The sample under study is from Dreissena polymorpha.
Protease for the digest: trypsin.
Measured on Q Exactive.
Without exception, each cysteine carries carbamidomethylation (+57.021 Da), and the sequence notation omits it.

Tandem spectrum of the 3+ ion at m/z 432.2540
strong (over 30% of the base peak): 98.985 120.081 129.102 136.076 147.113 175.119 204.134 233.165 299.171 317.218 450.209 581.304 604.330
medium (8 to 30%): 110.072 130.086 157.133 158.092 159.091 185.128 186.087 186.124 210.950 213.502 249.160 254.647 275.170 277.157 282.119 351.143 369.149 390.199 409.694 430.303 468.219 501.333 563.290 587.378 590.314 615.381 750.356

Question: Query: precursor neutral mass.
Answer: The neutral mass is 1293.740 Da, from (m/z − 1.00728) × 3.

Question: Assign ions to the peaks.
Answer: H immonium at 110.072, y(1)-18 at 129.102, y(1)-17 at 130.086, y(1) at 147.113, y(2)-18 at 186.124, y(2) at 204.134, b(3) at 282.119, int(NAL) at 299.171, y(3) at 317.218, b(4)-18 at 351.143, b(4) at 369.149, y(4) at 430.303, b(5)-18 at 450.209, b(5) at 468.219, b(6)-18 at 563.290, b(6) at 581.304, y(6) at 615.381

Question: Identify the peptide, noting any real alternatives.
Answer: SGHSVLVNALIGK (high)
Probable second peptide in the scan: FLTLDAGK, charge 2, m/z 432.75; its peaks: y(3) at 275.170, y(4) at 390.199, b(5) at 590.314, y(6) at 604.330